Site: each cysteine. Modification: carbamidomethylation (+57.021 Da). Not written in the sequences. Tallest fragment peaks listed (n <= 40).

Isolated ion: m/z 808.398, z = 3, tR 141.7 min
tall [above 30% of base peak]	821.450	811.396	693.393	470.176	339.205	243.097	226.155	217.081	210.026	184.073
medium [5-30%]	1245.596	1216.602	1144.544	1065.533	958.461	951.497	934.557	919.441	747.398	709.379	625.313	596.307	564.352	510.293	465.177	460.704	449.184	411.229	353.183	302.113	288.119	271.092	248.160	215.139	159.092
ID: DEPKPQLEQLTDAFWDYVTK (probable)
Modified residues: none; Molecular formula: C111H163N25O36; Share of listed intensity explained: 46%; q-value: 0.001; Source protein: Apolipoprotein A-IV-like (LOC106605691, A0A1S3RXT5)
Ion assignments:
159.092  imm(W)
217.081  a2
248.160  y2
288.119  internal TDA
339.205  internal PQL
449.184  internal FWD
465.177  internal WDY
510.293  y4
564.352  internal PKPQL
596.307  internal PQLEQ
625.313  y5
693.393  internal PKPQLE
811.396  y6
919.441  b8-H2O
958.461  y7
1065.533  b9
1144.544  y9
1245.596  y10

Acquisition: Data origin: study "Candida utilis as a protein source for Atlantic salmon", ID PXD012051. Source organism: Salmo salar. Peptides were produced with trypsin as the protease. The instrument used was Q Exactive.